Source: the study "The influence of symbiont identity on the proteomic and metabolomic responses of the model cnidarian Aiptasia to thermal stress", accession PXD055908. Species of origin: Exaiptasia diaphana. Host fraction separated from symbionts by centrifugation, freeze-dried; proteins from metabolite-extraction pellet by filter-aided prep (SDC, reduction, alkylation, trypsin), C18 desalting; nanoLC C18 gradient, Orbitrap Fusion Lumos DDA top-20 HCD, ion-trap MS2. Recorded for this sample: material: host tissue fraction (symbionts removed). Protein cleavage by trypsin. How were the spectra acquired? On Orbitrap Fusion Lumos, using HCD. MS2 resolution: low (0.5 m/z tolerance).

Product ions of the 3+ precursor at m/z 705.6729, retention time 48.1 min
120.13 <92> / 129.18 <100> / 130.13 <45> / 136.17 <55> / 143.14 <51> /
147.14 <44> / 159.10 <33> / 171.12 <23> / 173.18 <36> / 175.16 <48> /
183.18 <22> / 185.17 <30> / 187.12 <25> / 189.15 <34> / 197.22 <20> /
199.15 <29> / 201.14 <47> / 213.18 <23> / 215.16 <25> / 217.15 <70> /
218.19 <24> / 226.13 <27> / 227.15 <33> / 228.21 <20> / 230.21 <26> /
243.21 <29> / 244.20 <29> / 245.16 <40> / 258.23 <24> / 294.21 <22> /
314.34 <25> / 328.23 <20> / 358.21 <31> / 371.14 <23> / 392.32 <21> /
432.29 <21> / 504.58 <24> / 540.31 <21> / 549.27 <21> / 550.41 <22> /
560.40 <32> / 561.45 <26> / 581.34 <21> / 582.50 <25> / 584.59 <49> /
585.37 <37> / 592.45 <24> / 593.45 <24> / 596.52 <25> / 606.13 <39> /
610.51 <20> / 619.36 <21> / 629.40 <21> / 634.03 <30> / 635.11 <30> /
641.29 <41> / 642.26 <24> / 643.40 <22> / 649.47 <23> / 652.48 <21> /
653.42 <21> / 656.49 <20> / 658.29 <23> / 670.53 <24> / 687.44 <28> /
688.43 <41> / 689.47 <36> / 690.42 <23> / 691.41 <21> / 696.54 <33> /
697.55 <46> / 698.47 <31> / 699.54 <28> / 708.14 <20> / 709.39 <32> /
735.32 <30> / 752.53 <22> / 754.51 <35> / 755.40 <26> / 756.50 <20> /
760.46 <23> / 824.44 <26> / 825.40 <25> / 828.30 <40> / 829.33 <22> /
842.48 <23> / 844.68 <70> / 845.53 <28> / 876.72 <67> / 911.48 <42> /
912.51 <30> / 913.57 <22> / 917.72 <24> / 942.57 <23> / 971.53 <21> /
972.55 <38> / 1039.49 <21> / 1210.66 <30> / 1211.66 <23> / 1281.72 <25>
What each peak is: 175.16 is y1 +R, 596.52 is y4 +EYE, 709.39 is y5 +L, 824.44 is y6 +D, 911.48 is y7 +S, 1039.49 is y8 +K, 1210.66 is y10 +GN, 606.13 is y10++, 1281.72 is y11 +A, 641.29 is y11++, 754.51 is y13++ +II, 828.30 is y14++ +M[+15.9949], 876.72 is y15++ +P, 634.03 is y16+++ +F, 217.15 is b2 +SE, 760.46 is b14++, 199.15 is b2-H2O, 189.15 is a2, 120.13 is imm(F), 136.17 is imm(Y), 912.51 is y7 13C, 1211.66 is y10 13C
Candidate peptides:
* SEFPM[+15.9949]IIAGNKSDLEYER | secure
Molecular formula: C92H143N23O32S
Mass error: -1.0 ppm
Cleavages seen: 12 of 17
Observed mass: 2113.997 Da